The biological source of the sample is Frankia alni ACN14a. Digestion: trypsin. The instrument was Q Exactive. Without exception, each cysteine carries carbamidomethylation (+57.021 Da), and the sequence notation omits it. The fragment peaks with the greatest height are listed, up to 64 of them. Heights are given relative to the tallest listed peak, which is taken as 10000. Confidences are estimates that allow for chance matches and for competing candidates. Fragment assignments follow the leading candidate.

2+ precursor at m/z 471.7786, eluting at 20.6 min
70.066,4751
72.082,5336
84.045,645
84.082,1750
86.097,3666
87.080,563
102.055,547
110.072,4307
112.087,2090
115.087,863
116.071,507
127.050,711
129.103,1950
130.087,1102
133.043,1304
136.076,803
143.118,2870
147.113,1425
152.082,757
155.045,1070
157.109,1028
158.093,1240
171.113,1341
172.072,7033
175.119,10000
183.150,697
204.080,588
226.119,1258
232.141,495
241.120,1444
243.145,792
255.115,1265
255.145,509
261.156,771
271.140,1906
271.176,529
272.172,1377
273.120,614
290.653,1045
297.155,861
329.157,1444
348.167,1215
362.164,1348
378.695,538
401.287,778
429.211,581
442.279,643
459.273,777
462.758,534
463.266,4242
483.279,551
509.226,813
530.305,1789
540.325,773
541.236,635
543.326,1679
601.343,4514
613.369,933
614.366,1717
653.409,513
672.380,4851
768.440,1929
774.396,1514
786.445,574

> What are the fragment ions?
175.119: y1 +R, 786.445: y7, 540.325: b5, 653.409: b6 +L, 768.440: b7 +D, 157.109: y1-H2O, 158.093: y1-NH3, 273.120: y2-NH3, 463.266: precursor-NH3 2+, 72.082: immonium V, 86.097: immonium L/I, 112.087: immonium R-NH3

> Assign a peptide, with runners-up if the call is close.
RLNGVLDR
Reliability: secure
Further peaks fit a co-eluting peptide: GNVAAANLGR (2+), giving 172.072: b2, 232.141: y2, 271.140: b3, 530.305: y5, 601.343: y6, 672.380: y7